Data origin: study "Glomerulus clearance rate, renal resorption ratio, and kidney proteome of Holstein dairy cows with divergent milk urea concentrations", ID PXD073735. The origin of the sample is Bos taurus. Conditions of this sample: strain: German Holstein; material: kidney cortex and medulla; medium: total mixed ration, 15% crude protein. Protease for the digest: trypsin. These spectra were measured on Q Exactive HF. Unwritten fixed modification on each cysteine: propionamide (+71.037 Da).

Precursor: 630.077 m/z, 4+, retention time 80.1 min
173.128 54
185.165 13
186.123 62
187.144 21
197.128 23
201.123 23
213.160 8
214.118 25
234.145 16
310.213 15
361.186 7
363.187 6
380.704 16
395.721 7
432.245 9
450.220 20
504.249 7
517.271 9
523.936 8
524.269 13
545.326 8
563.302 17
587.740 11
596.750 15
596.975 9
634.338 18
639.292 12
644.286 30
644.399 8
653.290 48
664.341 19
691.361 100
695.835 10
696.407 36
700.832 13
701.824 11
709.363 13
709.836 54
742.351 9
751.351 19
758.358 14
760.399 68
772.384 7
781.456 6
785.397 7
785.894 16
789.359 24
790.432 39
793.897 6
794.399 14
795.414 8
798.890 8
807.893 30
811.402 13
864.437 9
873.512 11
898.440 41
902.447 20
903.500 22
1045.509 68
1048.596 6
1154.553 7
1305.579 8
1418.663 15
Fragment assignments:
ion	m/z
y2+	234.145
internal-IPV	310.213
y3+	363.187
y8++	395.721
y4+	450.220
y5+	563.302
b10-H2O++	587.740
b10++	596.750
y6+	634.338
b11-H2O++	644.286
b11++	653.290
y7+	691.361
b12-H2O++	700.832
b12++	709.836
b13++	758.358
y8+	790.432
b14-H2O++	798.890
b14++	807.893
b15++	864.437
y9+	903.500
b11+	1305.579
b12+	1418.663
Peptide: AM(ox)ESHKDEFTIIPVLVGALSESK
Reliability: 99%
Other contenders: -
PTMs: oxidation on M2 | Calculated monoisotopic mass: 2516.2832 Da | Intensity explained: 40% | Protein: Protein MEMO1 (MEMO1, Q2HJH7) | Position in protein: 143-165 | Taxon: Bos taurus | Order not fixed by the main ion series: A1-T10, S22-K23